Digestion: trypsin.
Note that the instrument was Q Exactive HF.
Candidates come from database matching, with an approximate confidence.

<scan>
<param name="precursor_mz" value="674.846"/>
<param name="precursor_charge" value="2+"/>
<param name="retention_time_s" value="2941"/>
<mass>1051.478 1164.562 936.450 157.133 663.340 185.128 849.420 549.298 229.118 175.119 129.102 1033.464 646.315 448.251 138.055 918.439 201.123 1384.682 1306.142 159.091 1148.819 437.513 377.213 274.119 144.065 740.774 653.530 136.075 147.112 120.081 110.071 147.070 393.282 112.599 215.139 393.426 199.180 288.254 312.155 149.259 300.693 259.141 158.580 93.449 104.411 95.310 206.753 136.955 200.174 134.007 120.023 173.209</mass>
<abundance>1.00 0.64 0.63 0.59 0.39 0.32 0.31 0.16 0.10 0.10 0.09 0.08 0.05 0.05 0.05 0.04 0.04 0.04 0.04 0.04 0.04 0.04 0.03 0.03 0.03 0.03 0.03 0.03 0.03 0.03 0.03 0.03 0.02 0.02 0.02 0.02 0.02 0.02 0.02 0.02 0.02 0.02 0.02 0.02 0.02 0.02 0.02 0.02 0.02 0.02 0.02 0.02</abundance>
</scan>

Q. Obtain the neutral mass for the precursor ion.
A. Take the m/z, subtract 1.00728, multiply what remains by 2, and you get 1347.677 Da.

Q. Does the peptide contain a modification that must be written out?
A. None.

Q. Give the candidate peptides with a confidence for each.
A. {"AIIDSWNTATTR": "secure, 99%"}

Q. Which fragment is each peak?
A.
a_2 157.13
imm(W) 159.09
y_1 175.12
b_2 185.13
int. ID-CO 201.12
int. ID 229.12
y_2-NH3 259.14
int. SW 274.12
y_3 377.21
y_4 448.25
y_5 549.30
y_6-NH3 646.32
y_6 663.34
y_7 849.42
y_8-H2O 918.44
y_8 936.45
y_9-H2O 1033.46
y_9 1051.48
y_10 1164.56

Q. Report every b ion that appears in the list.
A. b2.